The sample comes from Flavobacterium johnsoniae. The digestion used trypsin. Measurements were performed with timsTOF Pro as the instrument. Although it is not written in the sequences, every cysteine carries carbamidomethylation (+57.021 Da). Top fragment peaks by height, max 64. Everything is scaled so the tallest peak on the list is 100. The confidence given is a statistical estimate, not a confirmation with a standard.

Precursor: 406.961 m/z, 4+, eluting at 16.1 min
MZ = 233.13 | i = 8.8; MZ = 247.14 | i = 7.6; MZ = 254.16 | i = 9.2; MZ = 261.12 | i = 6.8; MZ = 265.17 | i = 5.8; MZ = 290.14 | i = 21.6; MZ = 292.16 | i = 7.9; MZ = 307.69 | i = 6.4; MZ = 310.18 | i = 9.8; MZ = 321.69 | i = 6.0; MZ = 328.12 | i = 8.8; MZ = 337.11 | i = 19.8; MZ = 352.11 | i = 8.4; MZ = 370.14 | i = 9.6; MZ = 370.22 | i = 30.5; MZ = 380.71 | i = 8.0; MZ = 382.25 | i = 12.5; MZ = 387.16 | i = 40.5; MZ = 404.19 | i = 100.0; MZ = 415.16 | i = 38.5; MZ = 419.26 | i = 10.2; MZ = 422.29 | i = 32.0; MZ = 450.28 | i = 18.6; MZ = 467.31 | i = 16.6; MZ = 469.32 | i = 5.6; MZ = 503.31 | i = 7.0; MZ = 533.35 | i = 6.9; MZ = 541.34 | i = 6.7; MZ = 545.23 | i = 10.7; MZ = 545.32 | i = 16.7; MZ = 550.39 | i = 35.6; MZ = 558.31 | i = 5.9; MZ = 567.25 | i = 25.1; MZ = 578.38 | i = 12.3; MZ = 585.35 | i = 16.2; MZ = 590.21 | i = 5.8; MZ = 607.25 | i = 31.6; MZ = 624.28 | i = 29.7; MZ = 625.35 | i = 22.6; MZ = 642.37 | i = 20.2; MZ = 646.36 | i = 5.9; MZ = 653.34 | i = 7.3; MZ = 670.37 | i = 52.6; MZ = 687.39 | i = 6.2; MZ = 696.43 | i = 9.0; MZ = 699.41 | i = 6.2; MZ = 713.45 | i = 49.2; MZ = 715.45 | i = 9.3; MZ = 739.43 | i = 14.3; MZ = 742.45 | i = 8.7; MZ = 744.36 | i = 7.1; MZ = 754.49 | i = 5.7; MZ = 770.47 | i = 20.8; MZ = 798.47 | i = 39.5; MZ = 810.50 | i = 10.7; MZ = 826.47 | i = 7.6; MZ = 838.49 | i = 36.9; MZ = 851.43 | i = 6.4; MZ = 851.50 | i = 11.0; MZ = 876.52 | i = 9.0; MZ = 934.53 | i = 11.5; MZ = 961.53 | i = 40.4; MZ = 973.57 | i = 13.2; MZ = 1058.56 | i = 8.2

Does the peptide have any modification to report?
No reportable modification.

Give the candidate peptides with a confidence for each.
#1 PYKPRPVYGYNDR	99%

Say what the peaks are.
  233.13 a_2
  261.12 b_2
  290.14 y_2
  321.69 b_5^2
  382.25 internal KPR
  387.16 y_3-NH3
  404.19 y_3
  545.32 internal YKPR
  567.25 y_4
  607.25 y_5-NH3
  624.28 y_5
  625.35 b_5-NH3
  642.37 b_5
  670.37 internal PRPVYG
  739.43 b_6
  810.50 a_7
  838.49 b_7
  1058.56 b_9

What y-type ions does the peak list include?
y2, y3, y4 and y5.

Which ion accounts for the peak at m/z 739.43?
Identity of m/z 739.43: b_6 - the first 6 residues (PYKPRP), charge 1+.